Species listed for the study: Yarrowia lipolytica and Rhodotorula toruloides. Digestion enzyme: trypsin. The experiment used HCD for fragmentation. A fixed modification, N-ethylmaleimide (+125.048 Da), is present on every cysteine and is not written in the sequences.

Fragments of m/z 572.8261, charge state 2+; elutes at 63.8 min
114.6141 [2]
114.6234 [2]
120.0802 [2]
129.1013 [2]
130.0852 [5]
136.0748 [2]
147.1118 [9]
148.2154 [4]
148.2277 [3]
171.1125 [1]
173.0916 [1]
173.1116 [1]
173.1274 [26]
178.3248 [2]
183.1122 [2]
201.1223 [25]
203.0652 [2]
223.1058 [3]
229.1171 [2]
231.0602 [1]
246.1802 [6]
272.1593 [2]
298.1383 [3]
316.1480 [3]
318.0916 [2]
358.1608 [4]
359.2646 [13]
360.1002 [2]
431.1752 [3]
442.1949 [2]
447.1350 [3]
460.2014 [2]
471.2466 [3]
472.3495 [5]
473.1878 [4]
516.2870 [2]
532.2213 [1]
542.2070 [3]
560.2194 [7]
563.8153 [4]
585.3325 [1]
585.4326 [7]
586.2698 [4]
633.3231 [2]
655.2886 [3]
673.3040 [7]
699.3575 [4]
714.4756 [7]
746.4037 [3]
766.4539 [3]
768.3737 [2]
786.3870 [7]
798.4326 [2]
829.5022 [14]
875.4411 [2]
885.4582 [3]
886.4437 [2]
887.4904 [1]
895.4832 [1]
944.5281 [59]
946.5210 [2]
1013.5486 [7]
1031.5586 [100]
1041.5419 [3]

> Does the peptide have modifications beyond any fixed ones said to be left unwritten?
Negative.

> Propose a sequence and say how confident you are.
1. ISDDELILVK - confident, 99%

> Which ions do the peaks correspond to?
129.10: y1-H2O | 130.09: y1-NH3 | 147.11: y1 | 173.13: a2 | 183.11: b2-H2O | 201.12: b2 | 203.07: int. SD | 231.06: int. DD | 246.18: y2 | 298.14: b3-H2O | 316.15: b3 | 318.09: int. SDD | 358.16: int. DEL | 359.26: y3 | 360.10: int. DDE | 431.18: b4 | 447.14: int. SDDE | 471.25: int. DELI | 472.35: y4 | 473.19: int. DDEL | 516.29: y9++ | 532.22: a5 | 542.21: b5-H2O | 560.22: b5 | 563.82: precursor-H2O++ | 585.43: y5 | 655.29: b6-H2O | 673.30: b6 | 714.48: y6 | 768.37: b7-H2O | 786.39: b7 | 829.50: y7 | 944.53: y8 | 1013.55: y9-H2O | 1031.56: y9

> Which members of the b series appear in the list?
b2, b3, b4, b5, b6 and b7.

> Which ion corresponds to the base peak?
The peak at m/z 1031.5586 comes from y9, that is, the last 9 residues (SDDELILVK), charge 1+.